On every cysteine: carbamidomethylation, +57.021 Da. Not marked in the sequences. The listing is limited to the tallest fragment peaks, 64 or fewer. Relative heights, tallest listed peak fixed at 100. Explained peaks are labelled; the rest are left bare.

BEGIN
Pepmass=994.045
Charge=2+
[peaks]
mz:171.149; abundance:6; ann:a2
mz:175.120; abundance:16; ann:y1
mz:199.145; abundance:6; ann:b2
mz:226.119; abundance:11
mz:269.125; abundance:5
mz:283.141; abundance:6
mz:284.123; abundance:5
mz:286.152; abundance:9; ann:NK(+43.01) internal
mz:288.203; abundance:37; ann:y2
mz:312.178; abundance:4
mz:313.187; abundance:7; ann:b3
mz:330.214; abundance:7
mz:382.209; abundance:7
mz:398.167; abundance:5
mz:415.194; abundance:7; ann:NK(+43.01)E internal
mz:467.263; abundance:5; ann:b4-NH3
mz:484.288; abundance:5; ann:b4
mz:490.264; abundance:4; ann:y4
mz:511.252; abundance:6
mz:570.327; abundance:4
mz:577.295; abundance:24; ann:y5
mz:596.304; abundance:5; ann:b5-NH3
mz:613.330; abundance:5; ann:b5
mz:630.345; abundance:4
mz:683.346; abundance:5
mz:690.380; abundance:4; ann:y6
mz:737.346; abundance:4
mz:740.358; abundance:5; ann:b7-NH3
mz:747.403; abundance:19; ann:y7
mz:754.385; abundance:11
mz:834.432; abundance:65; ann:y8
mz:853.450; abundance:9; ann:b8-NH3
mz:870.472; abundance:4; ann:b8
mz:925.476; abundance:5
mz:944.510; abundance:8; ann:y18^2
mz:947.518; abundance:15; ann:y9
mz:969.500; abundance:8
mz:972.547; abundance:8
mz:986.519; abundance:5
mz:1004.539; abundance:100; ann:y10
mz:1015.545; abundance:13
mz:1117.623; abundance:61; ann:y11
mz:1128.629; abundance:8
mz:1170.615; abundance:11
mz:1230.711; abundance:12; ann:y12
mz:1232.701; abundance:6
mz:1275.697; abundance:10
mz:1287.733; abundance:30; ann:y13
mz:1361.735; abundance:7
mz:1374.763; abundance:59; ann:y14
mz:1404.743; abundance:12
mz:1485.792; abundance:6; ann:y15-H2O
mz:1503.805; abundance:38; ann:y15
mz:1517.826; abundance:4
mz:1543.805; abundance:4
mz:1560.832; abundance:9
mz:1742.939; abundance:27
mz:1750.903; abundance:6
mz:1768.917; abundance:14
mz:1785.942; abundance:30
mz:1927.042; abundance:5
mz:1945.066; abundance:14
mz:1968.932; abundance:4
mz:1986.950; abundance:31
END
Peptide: VVNK(+43.01)ESGLLGISGLSSDLR
Chance of being right: 45%
Competing matches: VVNK(+43.01)ESGLLGISGISSDLR (prob. 45%)
Measured neutral mass: 1986.075 Da

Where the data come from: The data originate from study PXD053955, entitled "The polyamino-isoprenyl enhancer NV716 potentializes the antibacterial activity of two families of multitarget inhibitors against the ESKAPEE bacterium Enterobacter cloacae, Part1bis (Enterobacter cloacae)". The material is from Enterobacter cloacae. Proteins were cut into peptides with trypsin. The spectra were recorded on Q Exactive Plus. Note that fragments of known charge are reported as if singly charged.